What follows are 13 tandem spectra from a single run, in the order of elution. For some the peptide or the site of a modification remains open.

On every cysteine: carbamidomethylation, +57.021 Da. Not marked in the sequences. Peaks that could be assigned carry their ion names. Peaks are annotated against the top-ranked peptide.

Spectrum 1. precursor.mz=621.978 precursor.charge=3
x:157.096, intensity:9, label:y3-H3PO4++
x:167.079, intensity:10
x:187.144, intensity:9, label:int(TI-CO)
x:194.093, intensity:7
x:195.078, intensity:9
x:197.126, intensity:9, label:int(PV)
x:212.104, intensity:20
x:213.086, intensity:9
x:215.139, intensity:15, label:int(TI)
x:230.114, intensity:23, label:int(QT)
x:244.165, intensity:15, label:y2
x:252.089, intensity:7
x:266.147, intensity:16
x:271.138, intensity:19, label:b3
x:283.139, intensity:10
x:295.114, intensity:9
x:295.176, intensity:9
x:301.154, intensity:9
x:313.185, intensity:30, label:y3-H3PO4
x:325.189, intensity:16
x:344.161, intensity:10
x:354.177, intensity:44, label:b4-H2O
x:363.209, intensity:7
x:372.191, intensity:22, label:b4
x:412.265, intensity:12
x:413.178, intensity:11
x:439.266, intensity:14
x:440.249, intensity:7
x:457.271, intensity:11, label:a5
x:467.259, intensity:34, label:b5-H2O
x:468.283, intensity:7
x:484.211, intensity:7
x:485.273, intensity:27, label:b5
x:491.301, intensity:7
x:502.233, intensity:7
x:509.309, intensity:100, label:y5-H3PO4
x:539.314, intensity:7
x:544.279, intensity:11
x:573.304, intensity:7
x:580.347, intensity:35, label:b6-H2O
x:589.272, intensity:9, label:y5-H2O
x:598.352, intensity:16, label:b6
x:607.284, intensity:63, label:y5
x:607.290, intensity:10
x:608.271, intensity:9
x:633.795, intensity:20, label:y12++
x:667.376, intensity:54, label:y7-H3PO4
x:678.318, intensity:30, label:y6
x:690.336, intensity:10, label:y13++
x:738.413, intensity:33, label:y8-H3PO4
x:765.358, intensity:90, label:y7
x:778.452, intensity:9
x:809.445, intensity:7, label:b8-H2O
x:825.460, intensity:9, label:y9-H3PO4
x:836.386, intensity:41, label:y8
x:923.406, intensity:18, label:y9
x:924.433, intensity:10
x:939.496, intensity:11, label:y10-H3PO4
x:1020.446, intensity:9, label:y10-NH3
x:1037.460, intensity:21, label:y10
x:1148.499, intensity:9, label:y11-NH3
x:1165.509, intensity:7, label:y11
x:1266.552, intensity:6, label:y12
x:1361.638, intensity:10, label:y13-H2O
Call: AAQTIITQNSASAPVS(ph)PK
Assignment confidence: very high
Elemental formula: C76H131N22O30P; Order not fixed by the main ion series: A1-Q3, P14-S16, P17-K18

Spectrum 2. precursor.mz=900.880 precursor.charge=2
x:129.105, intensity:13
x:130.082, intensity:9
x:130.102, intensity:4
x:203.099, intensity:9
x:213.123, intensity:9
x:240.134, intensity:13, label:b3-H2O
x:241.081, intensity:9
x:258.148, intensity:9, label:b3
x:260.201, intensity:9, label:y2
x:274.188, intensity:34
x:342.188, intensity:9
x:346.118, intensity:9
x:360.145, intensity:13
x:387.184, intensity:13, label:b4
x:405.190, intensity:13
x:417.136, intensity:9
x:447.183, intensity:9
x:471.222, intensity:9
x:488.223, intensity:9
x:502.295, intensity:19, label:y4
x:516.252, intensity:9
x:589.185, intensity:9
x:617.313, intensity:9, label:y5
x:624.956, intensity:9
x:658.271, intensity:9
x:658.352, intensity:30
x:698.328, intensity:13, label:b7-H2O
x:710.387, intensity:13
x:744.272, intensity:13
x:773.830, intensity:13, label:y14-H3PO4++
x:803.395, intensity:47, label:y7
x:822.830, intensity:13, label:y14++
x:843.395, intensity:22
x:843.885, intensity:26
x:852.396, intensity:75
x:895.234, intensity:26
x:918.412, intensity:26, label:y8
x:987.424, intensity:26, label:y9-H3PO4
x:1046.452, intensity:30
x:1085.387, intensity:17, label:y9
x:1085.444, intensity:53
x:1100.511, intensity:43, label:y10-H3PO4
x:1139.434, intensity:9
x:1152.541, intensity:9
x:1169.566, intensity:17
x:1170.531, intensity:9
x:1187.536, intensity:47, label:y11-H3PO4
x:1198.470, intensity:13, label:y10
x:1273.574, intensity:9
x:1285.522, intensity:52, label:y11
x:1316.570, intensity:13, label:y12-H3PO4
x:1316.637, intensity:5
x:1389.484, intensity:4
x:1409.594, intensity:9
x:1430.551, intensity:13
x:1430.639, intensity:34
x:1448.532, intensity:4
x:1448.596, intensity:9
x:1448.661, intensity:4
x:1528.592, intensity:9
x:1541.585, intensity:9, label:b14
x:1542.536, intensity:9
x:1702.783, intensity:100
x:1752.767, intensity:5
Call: GVTEESLS(ph)DGEDNQLK
Assignment confidence: very high
Elemental formula: C69H114N19O35P; Order not fixed by the main ion series: G1-V2, G10-E11, N13-Q14, L15-K16

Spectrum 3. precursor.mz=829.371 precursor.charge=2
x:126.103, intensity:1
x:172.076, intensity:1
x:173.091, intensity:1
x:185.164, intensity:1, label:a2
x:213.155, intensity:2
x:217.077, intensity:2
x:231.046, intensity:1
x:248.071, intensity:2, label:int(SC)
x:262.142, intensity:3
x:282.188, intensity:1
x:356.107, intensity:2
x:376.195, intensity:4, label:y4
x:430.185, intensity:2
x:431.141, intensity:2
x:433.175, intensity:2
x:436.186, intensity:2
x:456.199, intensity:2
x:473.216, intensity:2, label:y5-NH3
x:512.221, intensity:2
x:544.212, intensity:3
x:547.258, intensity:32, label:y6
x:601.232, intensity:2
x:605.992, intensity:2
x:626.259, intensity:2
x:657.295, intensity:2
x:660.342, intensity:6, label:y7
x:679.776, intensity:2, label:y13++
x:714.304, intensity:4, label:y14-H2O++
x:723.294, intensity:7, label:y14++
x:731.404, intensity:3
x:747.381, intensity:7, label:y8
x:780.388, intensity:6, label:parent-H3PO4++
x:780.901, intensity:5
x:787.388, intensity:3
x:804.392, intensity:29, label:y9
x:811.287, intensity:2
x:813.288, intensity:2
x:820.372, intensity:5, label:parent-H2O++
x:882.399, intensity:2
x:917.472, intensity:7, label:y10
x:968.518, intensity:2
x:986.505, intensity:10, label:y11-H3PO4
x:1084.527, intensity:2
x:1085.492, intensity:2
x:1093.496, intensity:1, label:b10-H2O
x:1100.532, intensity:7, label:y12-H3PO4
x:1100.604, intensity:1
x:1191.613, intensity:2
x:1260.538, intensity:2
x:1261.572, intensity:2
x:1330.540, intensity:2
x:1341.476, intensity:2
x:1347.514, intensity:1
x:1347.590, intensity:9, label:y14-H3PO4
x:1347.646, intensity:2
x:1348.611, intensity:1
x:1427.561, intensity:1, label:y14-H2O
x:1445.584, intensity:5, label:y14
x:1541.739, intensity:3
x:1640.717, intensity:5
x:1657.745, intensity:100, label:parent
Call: LVSCNS(ph)LGSIGNGGSR
Assignment confidence: very high
Elemental formula: C62H109N22O27PS; Order not fixed by the main ion series: L1-V2, C4-S6, G11-N12, G13-R16

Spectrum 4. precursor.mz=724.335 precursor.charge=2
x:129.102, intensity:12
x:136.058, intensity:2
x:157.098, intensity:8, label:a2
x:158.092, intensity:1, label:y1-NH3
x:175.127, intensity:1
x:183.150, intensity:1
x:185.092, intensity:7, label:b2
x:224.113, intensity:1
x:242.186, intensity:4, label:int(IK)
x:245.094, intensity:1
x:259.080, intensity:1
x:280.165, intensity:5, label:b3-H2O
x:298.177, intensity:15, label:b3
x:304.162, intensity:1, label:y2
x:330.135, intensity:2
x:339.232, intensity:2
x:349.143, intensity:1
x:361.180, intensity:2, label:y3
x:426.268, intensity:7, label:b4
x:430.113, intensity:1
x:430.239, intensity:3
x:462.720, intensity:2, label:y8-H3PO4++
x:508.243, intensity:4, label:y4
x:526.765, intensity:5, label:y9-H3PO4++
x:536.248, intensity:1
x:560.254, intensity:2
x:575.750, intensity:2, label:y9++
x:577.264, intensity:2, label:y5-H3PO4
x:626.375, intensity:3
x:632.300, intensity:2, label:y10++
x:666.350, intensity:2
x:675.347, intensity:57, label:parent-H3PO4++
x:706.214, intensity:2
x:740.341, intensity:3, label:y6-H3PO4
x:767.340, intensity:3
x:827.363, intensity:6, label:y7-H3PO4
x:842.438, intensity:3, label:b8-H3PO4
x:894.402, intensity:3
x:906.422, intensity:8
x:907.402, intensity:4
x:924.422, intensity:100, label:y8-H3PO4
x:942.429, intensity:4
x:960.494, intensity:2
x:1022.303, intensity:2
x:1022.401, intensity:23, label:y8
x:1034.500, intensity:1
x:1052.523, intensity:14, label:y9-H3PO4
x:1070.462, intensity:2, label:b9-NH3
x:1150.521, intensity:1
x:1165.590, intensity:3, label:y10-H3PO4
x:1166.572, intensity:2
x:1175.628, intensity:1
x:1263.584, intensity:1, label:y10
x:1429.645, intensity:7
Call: SPIKPSYS(ph)FGER
Assignment confidence: high
Alternative assignments: SPIKPS(ph)YSFGER [very low]
Elemental formula: C62H95N16O22P; Order not fixed by the main ion series: S1-P2, P5-S8, E11-R12

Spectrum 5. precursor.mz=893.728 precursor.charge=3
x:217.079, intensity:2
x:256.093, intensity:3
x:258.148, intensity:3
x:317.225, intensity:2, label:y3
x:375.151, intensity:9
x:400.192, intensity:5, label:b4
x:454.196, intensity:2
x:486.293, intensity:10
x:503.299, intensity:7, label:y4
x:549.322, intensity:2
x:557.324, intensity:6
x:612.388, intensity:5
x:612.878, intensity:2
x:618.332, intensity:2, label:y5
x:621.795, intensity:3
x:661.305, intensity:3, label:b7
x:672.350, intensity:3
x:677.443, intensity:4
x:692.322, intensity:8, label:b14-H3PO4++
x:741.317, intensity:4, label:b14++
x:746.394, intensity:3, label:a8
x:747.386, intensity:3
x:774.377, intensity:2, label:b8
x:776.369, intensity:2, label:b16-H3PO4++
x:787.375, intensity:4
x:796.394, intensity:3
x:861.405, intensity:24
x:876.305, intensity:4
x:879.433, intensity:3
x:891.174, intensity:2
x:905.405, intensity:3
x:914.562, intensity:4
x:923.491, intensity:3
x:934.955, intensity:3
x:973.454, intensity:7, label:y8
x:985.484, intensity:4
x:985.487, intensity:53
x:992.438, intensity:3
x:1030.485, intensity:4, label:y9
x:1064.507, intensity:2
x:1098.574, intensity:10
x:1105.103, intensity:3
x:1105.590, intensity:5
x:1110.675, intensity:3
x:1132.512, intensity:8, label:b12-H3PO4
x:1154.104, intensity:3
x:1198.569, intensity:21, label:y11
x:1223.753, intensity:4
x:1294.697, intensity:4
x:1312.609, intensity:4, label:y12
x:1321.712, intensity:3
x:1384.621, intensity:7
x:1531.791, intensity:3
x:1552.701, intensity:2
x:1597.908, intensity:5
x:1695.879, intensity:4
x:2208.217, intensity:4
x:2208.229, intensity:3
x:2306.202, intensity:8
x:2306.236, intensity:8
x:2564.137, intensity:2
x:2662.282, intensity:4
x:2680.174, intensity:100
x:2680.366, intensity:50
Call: RGADGGFIMSAS(ph)HNPAGPEEDWGIK
Assignment confidence: low
Alternative assignments: RGADGGFIMS(ph)ASHNPAGPEEDWGIK [low]

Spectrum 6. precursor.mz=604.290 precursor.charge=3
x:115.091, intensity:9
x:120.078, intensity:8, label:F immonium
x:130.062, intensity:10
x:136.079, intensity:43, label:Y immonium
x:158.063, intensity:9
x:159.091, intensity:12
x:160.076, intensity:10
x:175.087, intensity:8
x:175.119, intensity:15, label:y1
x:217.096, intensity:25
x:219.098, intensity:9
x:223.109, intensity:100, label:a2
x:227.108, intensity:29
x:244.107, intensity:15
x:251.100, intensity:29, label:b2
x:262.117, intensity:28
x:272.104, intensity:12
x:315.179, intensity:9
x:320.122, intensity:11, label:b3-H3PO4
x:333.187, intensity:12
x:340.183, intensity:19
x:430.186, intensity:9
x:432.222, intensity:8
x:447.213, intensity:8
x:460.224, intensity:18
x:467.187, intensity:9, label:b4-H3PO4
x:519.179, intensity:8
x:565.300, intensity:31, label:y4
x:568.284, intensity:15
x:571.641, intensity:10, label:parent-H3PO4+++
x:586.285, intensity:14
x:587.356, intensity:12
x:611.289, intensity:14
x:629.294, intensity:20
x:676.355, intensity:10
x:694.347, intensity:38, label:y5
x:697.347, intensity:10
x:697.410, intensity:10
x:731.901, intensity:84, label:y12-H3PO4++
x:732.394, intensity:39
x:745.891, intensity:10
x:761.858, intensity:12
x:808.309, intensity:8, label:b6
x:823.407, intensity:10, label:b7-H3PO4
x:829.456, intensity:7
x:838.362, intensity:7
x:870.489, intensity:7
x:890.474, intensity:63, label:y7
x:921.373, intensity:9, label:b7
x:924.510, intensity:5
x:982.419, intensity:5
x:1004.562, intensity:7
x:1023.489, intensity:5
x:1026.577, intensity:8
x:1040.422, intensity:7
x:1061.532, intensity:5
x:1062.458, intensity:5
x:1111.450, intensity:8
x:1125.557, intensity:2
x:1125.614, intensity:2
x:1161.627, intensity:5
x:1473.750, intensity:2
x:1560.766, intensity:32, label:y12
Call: SYS(ph)FSRLPVEQYVR
Assignment confidence: moderate
Alternative assignments: SYSFS(ph)RLPVEQYVR [very low]

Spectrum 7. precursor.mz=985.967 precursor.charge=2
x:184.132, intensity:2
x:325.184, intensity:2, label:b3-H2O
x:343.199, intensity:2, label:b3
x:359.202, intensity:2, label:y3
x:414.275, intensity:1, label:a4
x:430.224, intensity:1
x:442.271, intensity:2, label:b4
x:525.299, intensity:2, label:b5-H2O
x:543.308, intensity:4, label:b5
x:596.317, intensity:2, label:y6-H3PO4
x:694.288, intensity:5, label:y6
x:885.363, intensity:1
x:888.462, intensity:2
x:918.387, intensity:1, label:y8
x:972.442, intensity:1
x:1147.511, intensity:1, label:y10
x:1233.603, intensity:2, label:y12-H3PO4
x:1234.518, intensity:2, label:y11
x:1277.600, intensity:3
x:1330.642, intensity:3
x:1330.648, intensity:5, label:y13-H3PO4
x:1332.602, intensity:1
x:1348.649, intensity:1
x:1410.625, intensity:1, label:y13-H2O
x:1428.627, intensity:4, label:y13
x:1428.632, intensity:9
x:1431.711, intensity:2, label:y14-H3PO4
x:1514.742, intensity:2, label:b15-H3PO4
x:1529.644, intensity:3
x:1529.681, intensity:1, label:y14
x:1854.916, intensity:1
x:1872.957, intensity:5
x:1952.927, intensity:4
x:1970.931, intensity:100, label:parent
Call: LTQVTPPSTQSHPAS(ph)PSR
Assignment confidence: very high
Elemental formula: C80H132N25O31P; Order not fixed by the main ion series: L1-Q3, T9-Q10, S11-H12, P13-S15, P16-R18

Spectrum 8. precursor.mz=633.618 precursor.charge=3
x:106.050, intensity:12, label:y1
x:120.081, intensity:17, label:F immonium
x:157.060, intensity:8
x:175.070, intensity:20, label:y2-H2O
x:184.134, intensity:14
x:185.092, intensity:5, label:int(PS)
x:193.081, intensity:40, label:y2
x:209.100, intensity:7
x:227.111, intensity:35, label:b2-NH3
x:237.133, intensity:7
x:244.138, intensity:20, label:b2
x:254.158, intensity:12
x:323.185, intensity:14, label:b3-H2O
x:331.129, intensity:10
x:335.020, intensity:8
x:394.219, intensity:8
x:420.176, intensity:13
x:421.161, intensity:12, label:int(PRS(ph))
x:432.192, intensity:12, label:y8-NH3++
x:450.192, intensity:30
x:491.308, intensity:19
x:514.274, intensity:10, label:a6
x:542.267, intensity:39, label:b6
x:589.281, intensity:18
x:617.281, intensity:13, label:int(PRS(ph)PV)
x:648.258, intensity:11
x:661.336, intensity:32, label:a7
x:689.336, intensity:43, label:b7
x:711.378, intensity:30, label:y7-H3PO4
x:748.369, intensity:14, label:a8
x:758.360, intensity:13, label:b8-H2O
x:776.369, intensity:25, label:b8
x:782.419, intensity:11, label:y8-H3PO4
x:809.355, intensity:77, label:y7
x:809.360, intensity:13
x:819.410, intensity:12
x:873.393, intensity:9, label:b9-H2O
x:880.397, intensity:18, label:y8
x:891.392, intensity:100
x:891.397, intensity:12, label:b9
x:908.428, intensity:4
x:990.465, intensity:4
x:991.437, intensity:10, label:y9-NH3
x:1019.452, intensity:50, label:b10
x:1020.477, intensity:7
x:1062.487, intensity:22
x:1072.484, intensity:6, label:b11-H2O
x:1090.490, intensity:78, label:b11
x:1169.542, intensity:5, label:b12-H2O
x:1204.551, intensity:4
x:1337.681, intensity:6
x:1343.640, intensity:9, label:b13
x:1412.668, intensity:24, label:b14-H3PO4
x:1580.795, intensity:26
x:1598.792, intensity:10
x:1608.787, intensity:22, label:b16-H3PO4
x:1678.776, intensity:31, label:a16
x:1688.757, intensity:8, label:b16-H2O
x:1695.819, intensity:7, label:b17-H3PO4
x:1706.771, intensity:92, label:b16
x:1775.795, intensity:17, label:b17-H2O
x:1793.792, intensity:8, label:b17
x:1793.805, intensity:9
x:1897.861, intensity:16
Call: SRPSGGFSDQAPRS(ph)PVSS
Assignment confidence: very high
Elemental formula: C75H120N25O31P; Order not fixed by the main ion series: S1-R2, P3-G6, P12-R13, S14-V16

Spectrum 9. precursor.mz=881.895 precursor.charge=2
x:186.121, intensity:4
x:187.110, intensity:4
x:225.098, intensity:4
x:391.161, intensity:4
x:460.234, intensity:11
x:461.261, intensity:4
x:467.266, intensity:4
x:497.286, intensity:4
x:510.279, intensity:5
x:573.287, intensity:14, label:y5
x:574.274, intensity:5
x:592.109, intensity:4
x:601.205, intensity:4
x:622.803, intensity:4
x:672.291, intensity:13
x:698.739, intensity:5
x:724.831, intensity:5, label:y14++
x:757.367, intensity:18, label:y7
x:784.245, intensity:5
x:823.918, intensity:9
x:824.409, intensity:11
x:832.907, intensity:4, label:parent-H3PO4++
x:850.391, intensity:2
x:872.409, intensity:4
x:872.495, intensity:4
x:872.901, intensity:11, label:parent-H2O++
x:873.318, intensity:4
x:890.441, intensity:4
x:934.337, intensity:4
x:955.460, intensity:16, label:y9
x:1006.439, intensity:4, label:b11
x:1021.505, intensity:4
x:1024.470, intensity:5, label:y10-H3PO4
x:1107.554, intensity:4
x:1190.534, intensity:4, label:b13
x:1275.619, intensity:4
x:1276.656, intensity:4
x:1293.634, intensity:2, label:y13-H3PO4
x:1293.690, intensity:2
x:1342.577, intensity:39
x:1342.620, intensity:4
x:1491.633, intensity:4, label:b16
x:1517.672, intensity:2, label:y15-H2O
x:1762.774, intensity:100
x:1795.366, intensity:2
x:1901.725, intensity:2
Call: AGVSGPATS(ph)PTPSPGM(ox)PR
Assignment confidence: moderate
Alternative assignments: AGVSGPAT(ph)SPTPSPGM(ox)PR [very low]

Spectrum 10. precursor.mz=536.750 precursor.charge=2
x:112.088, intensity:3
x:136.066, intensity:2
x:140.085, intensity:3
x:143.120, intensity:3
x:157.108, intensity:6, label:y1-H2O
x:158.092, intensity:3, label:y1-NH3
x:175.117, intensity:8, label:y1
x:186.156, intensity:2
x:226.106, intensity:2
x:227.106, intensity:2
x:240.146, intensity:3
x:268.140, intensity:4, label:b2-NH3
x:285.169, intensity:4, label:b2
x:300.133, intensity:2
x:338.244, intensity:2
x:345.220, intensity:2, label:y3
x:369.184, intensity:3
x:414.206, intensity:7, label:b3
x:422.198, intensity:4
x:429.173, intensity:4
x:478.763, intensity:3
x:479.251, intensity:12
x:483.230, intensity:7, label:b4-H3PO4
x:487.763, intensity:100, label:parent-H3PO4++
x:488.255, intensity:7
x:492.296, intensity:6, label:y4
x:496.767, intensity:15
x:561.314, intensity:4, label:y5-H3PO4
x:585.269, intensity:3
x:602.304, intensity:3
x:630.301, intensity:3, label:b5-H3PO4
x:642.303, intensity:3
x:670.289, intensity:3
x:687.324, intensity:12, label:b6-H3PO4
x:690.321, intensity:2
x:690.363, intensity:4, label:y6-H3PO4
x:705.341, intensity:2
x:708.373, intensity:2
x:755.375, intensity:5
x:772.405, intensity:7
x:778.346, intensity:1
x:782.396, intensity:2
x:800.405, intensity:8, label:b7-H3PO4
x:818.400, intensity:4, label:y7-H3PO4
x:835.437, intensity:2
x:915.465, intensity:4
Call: RQES(ph)FGLR
Assignment confidence: very high
Elemental formula: C42H70N15O16P; Order not fixed by the main ion series: R1-Q2, G6-L7

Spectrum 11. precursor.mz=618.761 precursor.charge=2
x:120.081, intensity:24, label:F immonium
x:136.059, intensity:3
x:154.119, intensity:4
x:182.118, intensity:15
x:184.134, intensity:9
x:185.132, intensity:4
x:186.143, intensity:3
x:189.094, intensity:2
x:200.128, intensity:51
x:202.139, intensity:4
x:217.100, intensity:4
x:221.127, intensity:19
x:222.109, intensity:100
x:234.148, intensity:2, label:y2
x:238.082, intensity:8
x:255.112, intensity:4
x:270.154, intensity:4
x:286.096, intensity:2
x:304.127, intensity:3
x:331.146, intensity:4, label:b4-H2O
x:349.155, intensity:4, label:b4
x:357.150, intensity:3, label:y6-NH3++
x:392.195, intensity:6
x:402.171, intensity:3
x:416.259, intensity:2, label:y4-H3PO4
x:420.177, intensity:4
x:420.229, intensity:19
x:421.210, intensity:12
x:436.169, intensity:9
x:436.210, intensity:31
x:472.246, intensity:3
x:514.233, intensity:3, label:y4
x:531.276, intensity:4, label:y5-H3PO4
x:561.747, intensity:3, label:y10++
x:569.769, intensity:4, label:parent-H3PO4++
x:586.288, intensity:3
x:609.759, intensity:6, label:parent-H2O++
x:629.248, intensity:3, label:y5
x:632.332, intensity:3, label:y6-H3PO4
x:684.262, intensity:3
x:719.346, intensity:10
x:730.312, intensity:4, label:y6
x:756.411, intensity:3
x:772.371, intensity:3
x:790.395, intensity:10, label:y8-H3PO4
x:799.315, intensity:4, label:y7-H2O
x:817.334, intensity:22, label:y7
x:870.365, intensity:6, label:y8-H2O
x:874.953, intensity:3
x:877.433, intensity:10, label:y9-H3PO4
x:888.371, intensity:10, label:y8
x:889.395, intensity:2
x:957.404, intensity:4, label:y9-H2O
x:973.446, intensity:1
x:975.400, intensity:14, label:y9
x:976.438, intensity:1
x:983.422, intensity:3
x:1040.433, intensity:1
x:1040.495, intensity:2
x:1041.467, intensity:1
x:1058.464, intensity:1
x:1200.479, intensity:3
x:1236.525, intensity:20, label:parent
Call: GGFSASTDS(ph)LSK
Assignment confidence: moderate
Alternative assignments: GGFSASTDSLS(ph)K [very low]

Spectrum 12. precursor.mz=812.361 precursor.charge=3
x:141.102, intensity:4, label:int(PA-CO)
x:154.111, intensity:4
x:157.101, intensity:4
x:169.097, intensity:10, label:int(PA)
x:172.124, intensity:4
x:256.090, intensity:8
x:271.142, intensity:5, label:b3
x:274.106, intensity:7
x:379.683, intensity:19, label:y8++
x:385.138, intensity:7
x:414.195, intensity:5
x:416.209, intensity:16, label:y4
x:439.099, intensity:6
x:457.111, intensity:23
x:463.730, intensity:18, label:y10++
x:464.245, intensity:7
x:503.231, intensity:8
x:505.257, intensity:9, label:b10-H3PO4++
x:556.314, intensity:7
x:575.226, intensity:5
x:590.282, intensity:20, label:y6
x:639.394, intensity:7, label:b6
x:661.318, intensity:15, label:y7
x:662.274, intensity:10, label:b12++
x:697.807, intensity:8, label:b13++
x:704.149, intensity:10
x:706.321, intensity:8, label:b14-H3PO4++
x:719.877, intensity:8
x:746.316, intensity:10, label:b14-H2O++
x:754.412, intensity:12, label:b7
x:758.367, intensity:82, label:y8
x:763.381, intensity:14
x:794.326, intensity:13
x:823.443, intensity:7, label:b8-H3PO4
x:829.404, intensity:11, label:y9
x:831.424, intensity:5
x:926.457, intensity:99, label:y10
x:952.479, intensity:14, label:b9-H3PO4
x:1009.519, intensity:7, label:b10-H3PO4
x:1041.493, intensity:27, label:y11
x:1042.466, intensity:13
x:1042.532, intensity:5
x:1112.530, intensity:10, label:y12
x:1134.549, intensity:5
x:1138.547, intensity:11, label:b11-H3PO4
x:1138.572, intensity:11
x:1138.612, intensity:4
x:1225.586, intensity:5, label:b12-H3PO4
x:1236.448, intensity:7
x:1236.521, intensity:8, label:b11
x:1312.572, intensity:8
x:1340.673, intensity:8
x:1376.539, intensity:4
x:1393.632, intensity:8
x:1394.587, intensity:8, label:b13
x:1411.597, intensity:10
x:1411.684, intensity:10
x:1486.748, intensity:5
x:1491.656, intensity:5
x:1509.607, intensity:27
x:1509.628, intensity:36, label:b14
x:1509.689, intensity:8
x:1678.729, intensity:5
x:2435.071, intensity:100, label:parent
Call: VGNLRVDS(ph)EGESADPAPASSPDGK
Assignment confidence: very high
Elemental formula: C96H156N29O43P; Order not fixed by the main ion series: V1-N3, L4-V6, S8-E11, P21-K24

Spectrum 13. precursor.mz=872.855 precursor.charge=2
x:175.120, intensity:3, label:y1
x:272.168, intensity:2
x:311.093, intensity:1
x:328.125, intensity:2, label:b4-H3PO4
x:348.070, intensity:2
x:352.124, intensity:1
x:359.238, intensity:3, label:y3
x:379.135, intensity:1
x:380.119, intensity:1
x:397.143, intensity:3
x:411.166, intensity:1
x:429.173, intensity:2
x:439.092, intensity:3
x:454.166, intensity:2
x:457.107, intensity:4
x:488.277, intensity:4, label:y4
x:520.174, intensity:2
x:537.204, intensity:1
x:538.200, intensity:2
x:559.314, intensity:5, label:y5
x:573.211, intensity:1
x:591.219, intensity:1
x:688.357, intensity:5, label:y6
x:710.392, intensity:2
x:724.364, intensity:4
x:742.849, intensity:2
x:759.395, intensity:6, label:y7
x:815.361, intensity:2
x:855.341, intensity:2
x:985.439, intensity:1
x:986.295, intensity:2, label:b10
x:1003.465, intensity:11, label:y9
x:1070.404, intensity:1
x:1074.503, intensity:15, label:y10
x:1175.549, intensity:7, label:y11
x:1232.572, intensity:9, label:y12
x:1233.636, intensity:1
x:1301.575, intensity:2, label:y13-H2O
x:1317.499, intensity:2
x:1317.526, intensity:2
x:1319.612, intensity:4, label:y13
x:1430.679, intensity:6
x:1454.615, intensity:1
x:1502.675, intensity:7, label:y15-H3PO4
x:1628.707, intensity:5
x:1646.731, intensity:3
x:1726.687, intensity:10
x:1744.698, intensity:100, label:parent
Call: GSS(ph)NSGTAEDAEAEAIR
Assignment confidence: moderate
Alternative assignments: GS(ph)SNSGTAEDAEAEAIR [very low]; GSSNS(ph)GTAEDAEAEAIR [very low]

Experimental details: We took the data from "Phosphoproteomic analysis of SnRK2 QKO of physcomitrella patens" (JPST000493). Experimental condition: organism: Physcomitrella patens. Digested with trypsin. The measurements were made on TripleTOF 5600.